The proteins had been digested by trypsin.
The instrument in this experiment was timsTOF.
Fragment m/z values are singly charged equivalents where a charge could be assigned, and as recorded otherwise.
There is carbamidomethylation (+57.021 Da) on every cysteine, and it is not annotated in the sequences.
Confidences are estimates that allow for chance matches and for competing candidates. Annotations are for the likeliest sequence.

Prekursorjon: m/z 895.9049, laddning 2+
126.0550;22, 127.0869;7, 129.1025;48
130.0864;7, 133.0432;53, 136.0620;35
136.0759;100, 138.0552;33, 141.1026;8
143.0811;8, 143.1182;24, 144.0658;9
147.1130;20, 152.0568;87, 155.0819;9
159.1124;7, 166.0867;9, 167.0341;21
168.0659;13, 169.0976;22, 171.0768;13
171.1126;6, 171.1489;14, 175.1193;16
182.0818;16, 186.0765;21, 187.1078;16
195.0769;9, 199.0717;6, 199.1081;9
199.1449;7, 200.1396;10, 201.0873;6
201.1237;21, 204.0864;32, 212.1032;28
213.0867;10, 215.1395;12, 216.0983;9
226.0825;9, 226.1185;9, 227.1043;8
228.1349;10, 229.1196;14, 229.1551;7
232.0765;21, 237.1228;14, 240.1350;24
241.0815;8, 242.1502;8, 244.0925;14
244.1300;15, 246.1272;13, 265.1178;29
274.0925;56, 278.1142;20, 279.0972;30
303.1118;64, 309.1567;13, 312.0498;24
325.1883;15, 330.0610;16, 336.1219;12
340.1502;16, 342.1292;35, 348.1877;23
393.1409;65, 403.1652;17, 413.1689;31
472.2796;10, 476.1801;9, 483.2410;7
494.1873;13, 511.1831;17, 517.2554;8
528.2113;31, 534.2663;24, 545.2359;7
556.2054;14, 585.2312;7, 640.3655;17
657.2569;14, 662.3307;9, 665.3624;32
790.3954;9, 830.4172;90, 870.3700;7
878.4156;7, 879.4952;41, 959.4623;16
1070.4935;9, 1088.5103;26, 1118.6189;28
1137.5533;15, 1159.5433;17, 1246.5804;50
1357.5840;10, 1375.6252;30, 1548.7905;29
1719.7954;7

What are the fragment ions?
| m/z | ion |
|---|---|
| 129.1025 | y1-H2O |
| 130.0864 | y1-NH3 |
| 133.0432 | immonium C(cam) |
| 143.0811 | b2 |
| 147.1130 | y1 |
| 226.1185 | internal PAG |
| 244.1300 | y2-NH3 |
| 303.1118 | b3 |
| 348.1877 | y3 |
| 403.1652 | internal CLE |
| 534.2663 | y4 |
| 545.2359 | b5 |
| 662.3307 | y6 |
| 830.4172 | y8 |
| 959.4623 | y9 |
| 1070.4935 | y10-H2O |
| 1088.5103 | y10 |
| 1159.5433 | y11 |
| 1246.5804 | y12 |
| 1357.5840 | y13-H2O |
| 1375.6252 | y13 |
| 1719.7954 | y16 |

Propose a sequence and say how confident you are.
#1 AACLESAQ(+0.98)EPAGAWSNK - 0.99

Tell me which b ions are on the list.
b2, b3 and b5.

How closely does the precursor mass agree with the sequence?
m/z (calc) = 895.9043; error = +0.6 ppm.